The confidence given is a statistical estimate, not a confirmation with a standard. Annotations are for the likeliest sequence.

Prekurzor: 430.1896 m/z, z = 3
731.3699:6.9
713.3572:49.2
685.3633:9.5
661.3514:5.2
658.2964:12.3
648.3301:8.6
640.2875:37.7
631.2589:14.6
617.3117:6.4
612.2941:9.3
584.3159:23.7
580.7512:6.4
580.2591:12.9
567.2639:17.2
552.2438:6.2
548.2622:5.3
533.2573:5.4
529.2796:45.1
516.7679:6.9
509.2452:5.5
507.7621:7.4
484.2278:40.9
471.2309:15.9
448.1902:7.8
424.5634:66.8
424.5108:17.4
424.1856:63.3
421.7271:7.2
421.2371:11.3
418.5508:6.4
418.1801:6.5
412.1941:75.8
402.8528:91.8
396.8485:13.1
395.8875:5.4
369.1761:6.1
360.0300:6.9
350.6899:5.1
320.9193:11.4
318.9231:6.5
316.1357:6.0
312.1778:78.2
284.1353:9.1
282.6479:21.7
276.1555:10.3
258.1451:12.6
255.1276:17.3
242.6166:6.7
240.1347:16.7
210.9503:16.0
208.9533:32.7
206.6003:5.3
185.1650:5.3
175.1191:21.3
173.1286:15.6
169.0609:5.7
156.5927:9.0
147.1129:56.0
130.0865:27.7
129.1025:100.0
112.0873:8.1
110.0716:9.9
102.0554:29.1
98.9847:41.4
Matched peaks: {"175.12": "y1 +R", "312.18": "y2 +H", "156.59": "y2^2+", "484.23": "y4 +GD", "242.62": "y4^2+", "631.26": "y5 +M(+15.99)", "316.14": "y5^2+", "580.26": "y10^2+", "658.30": "b6", "567.26": "y5-CH4SO", "284.14": "y5-CH4SO^2+", "548.26": "y10-CH4SO^2+", "169.06": "b2-H2O", "412.19": "b4-H2O", "206.60": "b4-H2O^2+", "509.25": "b5-H2O", "255.13": "b5-H2O^2+", "640.29": "b6-H2O", "102.06": "a1", "424.19": "p-H2O^3+", "424.51": "p-NH3^3+", "110.07": "immonium H", "112.09": "immonium R-NH3"}
Assignment: EGSRPMM(+15.99)GDHR [0.98]
Modified residues: oxidation on M7
Molecular formula: C49H81N19O18S2
Calculated mass: 1287.5448 Da
Mass error: +1.7 ppm
Share of listed intensity explained: 38%
Bonds covered: 5 of 10
Protein match: Scaffold attachment factor B2 (SAFB2, Q14151)
Protein positions: 785-795
Protein's organism: Homo sapiens
Stretches of unproven order: G2-M6, G8-D9

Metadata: The sample comes from Homo sapiens. Conditions of this sample: material: glioblastoma cell line cells. Fragmentation used: HCD.